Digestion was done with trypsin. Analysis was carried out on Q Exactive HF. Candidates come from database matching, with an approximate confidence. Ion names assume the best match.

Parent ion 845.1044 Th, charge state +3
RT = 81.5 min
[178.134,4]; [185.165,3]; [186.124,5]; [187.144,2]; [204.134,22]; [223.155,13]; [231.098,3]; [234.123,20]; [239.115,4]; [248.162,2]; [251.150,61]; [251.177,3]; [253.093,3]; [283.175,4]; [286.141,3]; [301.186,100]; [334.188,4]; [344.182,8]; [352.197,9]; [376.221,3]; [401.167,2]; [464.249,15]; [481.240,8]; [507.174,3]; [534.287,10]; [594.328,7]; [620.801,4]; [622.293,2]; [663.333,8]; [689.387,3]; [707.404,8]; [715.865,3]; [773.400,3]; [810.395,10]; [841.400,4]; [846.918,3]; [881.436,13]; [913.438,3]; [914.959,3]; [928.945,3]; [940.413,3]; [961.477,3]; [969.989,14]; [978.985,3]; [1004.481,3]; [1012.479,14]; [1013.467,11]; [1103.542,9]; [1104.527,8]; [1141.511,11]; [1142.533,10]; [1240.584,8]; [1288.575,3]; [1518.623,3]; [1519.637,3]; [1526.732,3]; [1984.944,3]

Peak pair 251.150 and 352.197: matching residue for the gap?
The gap comes to 101.047. The residue that fits is threonine (T), residue mass 101.048.

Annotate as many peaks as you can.
186.124 (y2-H2O+), 204.134 (y2+), 223.155 (a2+), 231.098 (int(TE)), 239.115 (int(HT)), 251.150 (b2+), 253.093 (int(HD)), 283.175 (y3-H2O+), 301.186 (y3+), 334.188 (b3-H2O+), 344.182 (int(TEL)), 352.197 (b3+), 464.249 (y4+), 481.240 (b4+), 594.328 (b5+), 620.801 (y10++), 689.387 (b6-H2O+), 707.404 (b6+), 773.400 (b13++), 961.477 (y16-H2O++), 969.989 (b16-H2O++), 978.985 (b16++), 1103.542 (y9+), 1240.584 (y10+)

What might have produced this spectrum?
LHTELLKEDTLHDFYTLYPGK (0.99)